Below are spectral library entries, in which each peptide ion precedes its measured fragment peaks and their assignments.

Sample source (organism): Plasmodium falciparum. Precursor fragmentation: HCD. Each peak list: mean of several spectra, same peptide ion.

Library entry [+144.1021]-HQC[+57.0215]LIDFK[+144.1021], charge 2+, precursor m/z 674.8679
104.1110 6
110.0715 25 H immonium
129.1026 21
130.0864 7
133.0431 4 C(cam) immonium
136.0760 13
141.1023 4
145.1087 38 cleaved tag
145.1137 10
147.1132 12
175.1192 10
179.0649 16
181.0689 8
199.1810 8 int LI-28
201.1237 5
215.1393 4
226.1190 7
227.1761 4 int LI
228.1348 5
228.1830 5
240.1349 4
244.1784 4
248.1610 8
249.0988 4
254.1737 4 a1
258.1945 7
259.1531 4
266.1252 8
282.1680 14 b1
289.0971 4 int QC[+57.0215]
291.2151 40 y1
301.1999 6
372.2386 17
374.2458 7
385.1542 4
388.2685 9
402.1806 5 int QC[+57.0215]L
404.3012 4
410.2273 11 b2
438.2841 100 y2
479.2487 4
539.2430 5
553.3111 25 y3
570.2591 9 b3
592.3363 5
604.2649 10
614.3119 7
652.3233 6
655.3495 5 a4
666.3994 16 y4
666.8572 6
683.3437 12 b4
767.3518 16
779.4794 11 y5
796.4287 8 b5
911.4541 27 b6
914.4227 4
935.5035 6
939.5116 22 y6
1049.5580 6 y7-18
1050.5454 14 y7-17
1067.5701 18 y7
1169.5916 4
1204.6282 56
How sure: 99%

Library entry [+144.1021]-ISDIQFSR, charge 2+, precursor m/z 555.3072
110.0713 17
127.0866 2
129.0659 2
129.1023 5
130.0609 4
136.0758 16
143.1090 2
145.1088 100 cleaved tag
157.1083 2 y1-18
158.0924 15 y1-17
163.1190 2
175.1189 42 y1
201.1234 5 int DI-28
203.0663 3 int SD
207.1126 3 int FS-28
228.1814 2
229.1184 3 int DI
230.1979 15 a1
231.1127 3
235.1077 4 int FS
242.1500 14 int IQ
245.1244 15 y2-17
258.1933 13 b1
259.1075 2
262.1513 10 y2
276.1342 4 int QF
291.2150 19
316.1502 16 int SDI
345.2257 3 b2
362.2522 2
374.1820 2
378.2471 3
388.2679 6
389.2178 3 int IQF
392.1928 13 y3-17
402.2457 3
404.2991 2
405.2592 2
409.2196 9 y3
430.2401 2
442.2416 3 b3-18
444.2095 9 int SDIQ
460.2529 63 b3
502.2413 4
519.2676 2 y4-18
520.2510 5 y4-17
537.2781 12 y4
545.3418 3 a4
546.3023 5 p-18(2+)
573.3367 17 b4
590.3647 5
591.2782 3
632.3515 3 y5-18
650.3624 74 y5
660.3492 2
673.4002 2 a5
701.3957 13 b5
748.3629 2 y6-17
765.3892 10 y6
834.4121 3 y7-18
835.4040 3 y7-18 M+1
852.4214 66 y7
947.4955 5
965.5055 61
How sure: 99%

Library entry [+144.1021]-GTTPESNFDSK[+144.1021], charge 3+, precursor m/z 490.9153
110.0717 16
129.1027 9
136.0760 8
143.1184 4
145.1082 15 cleaved tag
145.1137 3
156.0772 2
157.0612 2
175.1195 6
199.1086 6 int TP
202.0832 8 int SN
202.1302 4 b1
217.0981 4
227.1036 11 int PE
228.1830 5
234.1247 5
235.1087 4 int FD-28
237.1470 7
242.1390 3
251.1440 4
259.1540 4
263.1037 3 int FD
275.1848 5 a2
285.1697 2 b2-18
291.2165 43 y1
296.1252 4 int PES-18
301.2013 4
303.1801 9 b2
304.1306 7
314.1359 2 int PES
316.1756 4
332.2075 3
342.1912 8
348.2382 3
358.2234 3
360.2024 19
360.2380 6 y2-18
368.2070 8
376.2372 7 a3
377.2483 3
378.2487 100 y2
384.6906 2
386.2174 29 b3-18
388.2330 3
402.2239 3
404.2282 53 b3
410.1686 2
428.1790 3 int PESN
475.2656 6 y3-18
493.2763 42 y3
602.3291 3 a5
612.3138 7 b5-18
622.3348 2 y4-18
630.3247 16 b5
640.3456 13 y4
681.3360 4
699.3463 9 b6-18
717.3568 4 b6
737.3605 3 y5-17
754.3889 3 y5
813.3894 6 b7-18
824.3943 5 y6-17
831.4005 9 b7
841.4194 3 y6
How sure: 99%